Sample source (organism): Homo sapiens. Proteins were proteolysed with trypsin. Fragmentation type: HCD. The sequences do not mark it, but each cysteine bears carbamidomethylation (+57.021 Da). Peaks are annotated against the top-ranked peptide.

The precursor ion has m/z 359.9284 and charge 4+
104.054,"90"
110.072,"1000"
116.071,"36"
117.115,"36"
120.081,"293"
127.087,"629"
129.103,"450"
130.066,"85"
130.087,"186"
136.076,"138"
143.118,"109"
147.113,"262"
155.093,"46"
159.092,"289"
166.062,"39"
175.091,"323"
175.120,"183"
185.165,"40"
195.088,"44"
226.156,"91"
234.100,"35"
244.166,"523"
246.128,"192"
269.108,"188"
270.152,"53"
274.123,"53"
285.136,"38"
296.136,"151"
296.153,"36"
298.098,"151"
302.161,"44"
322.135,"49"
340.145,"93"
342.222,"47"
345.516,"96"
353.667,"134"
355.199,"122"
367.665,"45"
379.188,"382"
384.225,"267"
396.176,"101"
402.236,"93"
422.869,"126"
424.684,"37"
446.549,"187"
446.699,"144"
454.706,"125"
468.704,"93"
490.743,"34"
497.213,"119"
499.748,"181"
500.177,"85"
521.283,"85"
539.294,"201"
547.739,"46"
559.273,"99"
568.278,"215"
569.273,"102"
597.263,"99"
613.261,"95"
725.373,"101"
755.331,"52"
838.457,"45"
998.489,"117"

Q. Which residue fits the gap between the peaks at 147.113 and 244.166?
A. The observed gap, 97.053, agrees with the residue mass of proline (P), 97.053.

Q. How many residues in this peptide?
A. Peptide length = 12 residues.

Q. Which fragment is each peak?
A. 147.113 = y1 | 244.166 = y2 | 402.236 = y4 | 539.294 = y5 | 270.152 = y5++ | 725.373 = y6 | 838.457 = y7 | 998.489 = y8 | 499.748 = y8++ | 568.278 = y9++ | 379.188 = y9+++ | 422.869 = y10+++ | 446.549 = y11+++ | 129.103 = y1-H2O | 130.087 = y1-NH3 | 226.156 = y2-H2O | 384.225 = y4-H2O | 521.283 = y5-H2O | 490.743 = y8-H2O++ | 559.273 = y9-H2O++ | 143.118 = a2 | 195.088 = int. HG | 246.128 = int. CL-CO | 269.108 = int. MH | 274.123 = int. CL | 296.136 = int. HGT | 298.098 = int. HC | 340.145 = int. AMH | 500.177 = int. AMHC | 597.263 = int. HCLW | 104.054 = imm(M) | 110.072 = imm(H) | 159.092 = imm(W)

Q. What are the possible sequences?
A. VAMHCLWHGTPK
Conf.: 99%

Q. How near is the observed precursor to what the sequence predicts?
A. The theoretical m/z is 359.9286, which gives an error of -0.6 ppm.

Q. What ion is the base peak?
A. m/z 110.072 corresponds to imm(H), i.e. the immonium ion of histidine.

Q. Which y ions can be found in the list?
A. y1, y2, y4, y5, y6, y7, y8, y9, y10 and y11.

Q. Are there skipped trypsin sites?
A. No site was missed.